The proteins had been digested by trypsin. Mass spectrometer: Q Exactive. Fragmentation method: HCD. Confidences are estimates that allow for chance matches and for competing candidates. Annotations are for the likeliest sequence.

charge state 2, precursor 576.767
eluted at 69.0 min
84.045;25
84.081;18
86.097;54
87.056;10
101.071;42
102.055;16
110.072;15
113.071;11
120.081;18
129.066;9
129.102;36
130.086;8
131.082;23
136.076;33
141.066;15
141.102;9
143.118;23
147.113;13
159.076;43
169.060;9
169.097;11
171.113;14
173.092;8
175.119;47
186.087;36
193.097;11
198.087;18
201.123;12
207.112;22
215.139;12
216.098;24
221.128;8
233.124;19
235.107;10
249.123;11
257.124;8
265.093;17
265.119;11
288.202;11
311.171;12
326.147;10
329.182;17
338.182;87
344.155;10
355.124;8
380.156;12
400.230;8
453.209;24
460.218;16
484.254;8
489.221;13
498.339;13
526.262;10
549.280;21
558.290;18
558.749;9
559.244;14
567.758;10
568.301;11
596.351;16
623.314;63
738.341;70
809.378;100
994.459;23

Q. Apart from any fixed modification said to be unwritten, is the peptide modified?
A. No, none to report.

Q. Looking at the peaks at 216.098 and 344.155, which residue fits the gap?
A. The gap is 128.057, which matches glutamine (Q), residue mass 128.059.

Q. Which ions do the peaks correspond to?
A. 84.045 is immonium Q-NH3, 86.097 is immonium L/I, 101.071 is immonium Q, 131.082 is a(2)+, 136.076 is immonium Y, 141.066 is b(2)-H2O+, 143.118 is int GL-CO, 159.076 is b(2)+, 171.113 is int GL, 175.119 is y(1)+, 186.087 is int GQ, 198.087 is b(3)-H2O+, 216.098 is b(3)+, 257.124 is int GQA, 326.147 is b(4)-H2O+, 338.182 is y(2)+, 344.155 is b(4)+, 453.209 is y(3)+, 460.218 is y(8)-H2O++, 489.221 is y(9)-NH3++, 567.758 is precursor-H2O++, 623.314 is y(5)+, 738.341 is y(6)+, 809.378 is y(7)+, 994.459 is y(9)+

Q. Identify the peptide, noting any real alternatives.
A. GTGQADGLDYR (high)

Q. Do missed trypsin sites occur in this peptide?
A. No, none.

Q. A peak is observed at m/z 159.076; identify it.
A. m/z 159.076: b(2)+, the first 2 residues (GT), charge 1+.

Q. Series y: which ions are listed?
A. y1, y2, y3, y5, y6, y7 and y9.

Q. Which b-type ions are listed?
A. b2, b3 and b4.